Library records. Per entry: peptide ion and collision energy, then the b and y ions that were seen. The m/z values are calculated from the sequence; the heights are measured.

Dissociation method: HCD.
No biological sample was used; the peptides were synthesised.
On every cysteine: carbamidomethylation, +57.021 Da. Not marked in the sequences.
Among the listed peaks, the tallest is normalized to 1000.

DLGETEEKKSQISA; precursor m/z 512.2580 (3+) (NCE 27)
• 177.087:30 (y2)
• 229.118:80 (b2)
• 560.796:60 (y10^2+)
• 625.317:30 (y11^2+)
• 653.828:1000 (y12^2+)

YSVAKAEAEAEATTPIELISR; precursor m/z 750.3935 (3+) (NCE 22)
• 175.119:20 (y1)
• 262.151:30 (y2)
• 375.235:30 (y3)
• 414.253:290 (y7^2+)
• 464.777:80 (y8^2+)
• 475.235:20 (b9^2+)
• 488.319:30 (y4)
• 510.753:90 (b10^2+)
• 515.301:20 (y9^2+)
• 575.275:280 (b11^2+)
• 610.793:180 (b12^2+)
• 617.362:30 (y5)
• 661.317:160 (b13^2+)
• 711.841:20 (b14^2+)
• 750.899:580 (y14^2+)
• 820.420:20 (b8)
• 827.499:1000 (y7)
• 928.546:190 (y8)
• 949.463:60 (b9)
• 1020.500:80 (b10)
• 1029.594:250 (y9)
• 1100.631:70 (y10)
• 1149.542:80 (b11)
• 1220.579:70 (b12)
• 1321.627:30 (b13)
• 1422.675:70 (b14)

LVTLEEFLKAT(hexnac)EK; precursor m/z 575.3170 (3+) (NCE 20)
• 213.160:250 (b2)
• 314.207:20 (b3)
• 649.330:40 (y9^2+)
• 705.872:60 (y10^2+)
• 756.396:1000 (y11^2+)
• 805.930:60 (y12^2+)